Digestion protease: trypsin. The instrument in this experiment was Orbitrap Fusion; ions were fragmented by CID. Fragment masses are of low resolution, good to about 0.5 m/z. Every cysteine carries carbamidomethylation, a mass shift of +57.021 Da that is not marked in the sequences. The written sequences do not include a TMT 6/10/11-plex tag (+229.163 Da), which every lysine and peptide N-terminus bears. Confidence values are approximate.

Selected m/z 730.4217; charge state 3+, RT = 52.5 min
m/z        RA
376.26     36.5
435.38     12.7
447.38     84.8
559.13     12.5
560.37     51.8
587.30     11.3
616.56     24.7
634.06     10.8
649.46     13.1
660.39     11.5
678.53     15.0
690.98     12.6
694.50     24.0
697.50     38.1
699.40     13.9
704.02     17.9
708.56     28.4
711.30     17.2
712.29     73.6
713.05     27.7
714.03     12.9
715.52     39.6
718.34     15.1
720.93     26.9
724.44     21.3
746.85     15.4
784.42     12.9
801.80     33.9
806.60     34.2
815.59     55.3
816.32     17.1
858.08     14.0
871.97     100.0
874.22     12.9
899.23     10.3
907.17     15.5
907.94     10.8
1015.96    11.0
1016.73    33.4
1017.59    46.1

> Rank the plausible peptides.
KQPGSSTSSSSHLAK
Certainty: 99%
Close rivals: nothing close

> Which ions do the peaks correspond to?
b13^2 at 871.97; y2 at 447.38; b12^2 at 815.59; y3 at 560.37; b2 at 715.52; y4 at 697.50; y1 at 376.26; b12-H2O^2 at 806.60; y14^2 at 801.80; b8^2 at 616.56; b10-H2O^2 at 694.50; p-H2O^3 at 724.44; b11^2 at 746.85; y5 at 784.42

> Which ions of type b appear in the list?
b2, b8, b11, b12 and b13.

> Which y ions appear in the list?
y1, y2, y3, y4, y5 and y14.

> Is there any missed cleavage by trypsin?
1, located after K1.